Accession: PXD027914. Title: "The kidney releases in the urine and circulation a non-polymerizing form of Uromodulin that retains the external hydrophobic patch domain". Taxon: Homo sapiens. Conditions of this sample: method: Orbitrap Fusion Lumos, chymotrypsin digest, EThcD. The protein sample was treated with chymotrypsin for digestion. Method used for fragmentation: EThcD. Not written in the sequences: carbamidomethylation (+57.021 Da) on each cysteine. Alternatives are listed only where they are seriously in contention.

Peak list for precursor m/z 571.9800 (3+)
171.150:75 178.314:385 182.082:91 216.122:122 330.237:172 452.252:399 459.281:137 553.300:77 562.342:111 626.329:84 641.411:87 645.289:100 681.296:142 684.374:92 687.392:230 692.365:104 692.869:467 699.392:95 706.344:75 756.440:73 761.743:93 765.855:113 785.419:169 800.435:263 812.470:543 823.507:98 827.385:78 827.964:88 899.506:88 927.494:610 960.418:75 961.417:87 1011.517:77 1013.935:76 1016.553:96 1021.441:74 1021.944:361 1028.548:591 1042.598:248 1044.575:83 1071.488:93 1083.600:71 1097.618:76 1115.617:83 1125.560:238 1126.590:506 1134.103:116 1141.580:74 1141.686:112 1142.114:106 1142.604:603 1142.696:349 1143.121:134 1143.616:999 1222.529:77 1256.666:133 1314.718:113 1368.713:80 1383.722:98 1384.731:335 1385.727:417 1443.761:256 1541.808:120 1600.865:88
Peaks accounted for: {"y9": 1044.575, "z6": 699.392, "z7": 812.470, "z8": 899.506, "z9": 1028.548, "z11": 1256.666, "z13": 1541.808, "c2": 330.237, "c3": 459.281, "c5": 687.392, "c8": 1016.553, "c11": 1314.718, "c12": 1443.761, "c13²⁺": 800.435, "y10-H2O": 1141.580, "y12-H2O": 1383.722, "y12-H2O²⁺": 692.365}
Call: RRELDESLQVAERL (prob. 99%)
Modified residues: none
Chemical formula: C71H124N24O25
Monoisotopic mass: 1712.9169 Da
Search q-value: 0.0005